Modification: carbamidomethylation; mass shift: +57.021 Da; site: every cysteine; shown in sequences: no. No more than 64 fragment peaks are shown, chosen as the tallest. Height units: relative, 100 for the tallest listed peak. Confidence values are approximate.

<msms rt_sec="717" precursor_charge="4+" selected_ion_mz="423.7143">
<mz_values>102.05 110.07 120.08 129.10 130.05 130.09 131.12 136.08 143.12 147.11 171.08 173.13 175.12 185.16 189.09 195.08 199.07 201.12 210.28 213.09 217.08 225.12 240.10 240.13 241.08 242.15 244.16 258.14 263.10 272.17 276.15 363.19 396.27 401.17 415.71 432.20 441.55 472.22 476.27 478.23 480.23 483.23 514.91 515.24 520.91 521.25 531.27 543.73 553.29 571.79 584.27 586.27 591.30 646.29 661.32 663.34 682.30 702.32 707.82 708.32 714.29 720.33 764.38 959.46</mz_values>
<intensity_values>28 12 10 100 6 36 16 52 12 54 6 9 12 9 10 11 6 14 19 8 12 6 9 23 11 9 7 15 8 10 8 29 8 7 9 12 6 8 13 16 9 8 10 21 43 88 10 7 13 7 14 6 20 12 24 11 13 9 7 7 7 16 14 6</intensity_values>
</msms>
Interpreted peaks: 147.11 [y1 +K]; 276.15 [y2 +E]; 363.19 [y3 +S]; 476.27 [y4 +L]; 591.30 [y5 +D]; 720.33 [y6 +E]; 553.29 [y9²⁺ +KEK]; 661.32 [y11²⁺ +SE]; 242.15 [b2 +LQ]; 129.10 [y1-H2O]; 130.09 [y1-NH3]; 258.14 [y2-H2O]; 702.32 [y6-H2O]; 415.71 [y7-H2O²⁺]; 959.46 [y8-H2O]; 480.23 [y8-H2O²⁺]; 225.12 [b2-NH3]; 102.05 [Imm-E]
Proposed peptides:
#1 LQESEKEKEDLSEK (prob. 0.99)
PTMs: none | Mass error: +1.2 ppm | Bond coverage: 9 of 13 | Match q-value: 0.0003

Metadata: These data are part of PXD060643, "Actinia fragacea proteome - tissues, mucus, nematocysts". Sample: Actinia fragacea. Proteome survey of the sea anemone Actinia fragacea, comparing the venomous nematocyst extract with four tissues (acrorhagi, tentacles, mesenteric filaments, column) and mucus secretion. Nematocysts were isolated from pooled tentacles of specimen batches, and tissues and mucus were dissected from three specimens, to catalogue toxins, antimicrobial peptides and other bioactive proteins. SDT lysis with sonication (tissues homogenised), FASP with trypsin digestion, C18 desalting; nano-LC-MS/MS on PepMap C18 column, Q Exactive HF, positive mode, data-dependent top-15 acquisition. Sample conditions: extract: SDT buffer protein extract, trypsin digest. Digest: trypsin. MS/MS acquired on Q Exactive HF.